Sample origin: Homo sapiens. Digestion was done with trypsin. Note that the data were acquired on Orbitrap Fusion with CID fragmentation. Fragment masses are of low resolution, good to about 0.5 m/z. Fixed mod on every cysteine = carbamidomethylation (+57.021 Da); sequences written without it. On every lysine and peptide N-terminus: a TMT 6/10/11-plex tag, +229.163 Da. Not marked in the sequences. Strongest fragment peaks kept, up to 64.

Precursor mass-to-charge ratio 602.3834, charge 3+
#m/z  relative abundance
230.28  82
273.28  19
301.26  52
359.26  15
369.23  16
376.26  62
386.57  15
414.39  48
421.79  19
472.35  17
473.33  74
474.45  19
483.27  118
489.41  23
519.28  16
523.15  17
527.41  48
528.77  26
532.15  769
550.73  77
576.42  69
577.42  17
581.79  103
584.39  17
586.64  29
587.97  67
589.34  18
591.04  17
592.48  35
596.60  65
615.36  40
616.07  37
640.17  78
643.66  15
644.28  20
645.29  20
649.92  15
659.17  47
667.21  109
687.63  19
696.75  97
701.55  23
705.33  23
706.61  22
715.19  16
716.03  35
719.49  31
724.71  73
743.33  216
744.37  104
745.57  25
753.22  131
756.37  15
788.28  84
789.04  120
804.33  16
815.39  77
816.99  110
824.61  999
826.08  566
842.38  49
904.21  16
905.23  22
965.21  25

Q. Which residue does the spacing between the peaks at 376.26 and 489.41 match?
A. They sit 113.15 apart, and that matches leucine or isoleucine (L/I) (residue mass 113.08).

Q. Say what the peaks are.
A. 376.26 [y1 +K], 489.41 [y2 +L], 576.42 [y3 +S], 705.33 [y4 +E], 532.15 [y5++ +K], 640.17 [y7++ +TD], 696.75 [y8++ +L], 753.22 [y9++ +L], 301.26 [b1 +A], 414.39 [b2 +L], 527.41 [b3 +L], 743.33 [b5 +TD], 615.36 [b7++ +KE], 659.17 [b8++ +S], 577.42 [y3 13C], 744.37 [b5 13C]

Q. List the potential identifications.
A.
1. ALLTDKESLK, almost certain, 99%

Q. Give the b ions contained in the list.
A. b1, b2, b3, b5, b7 and b8.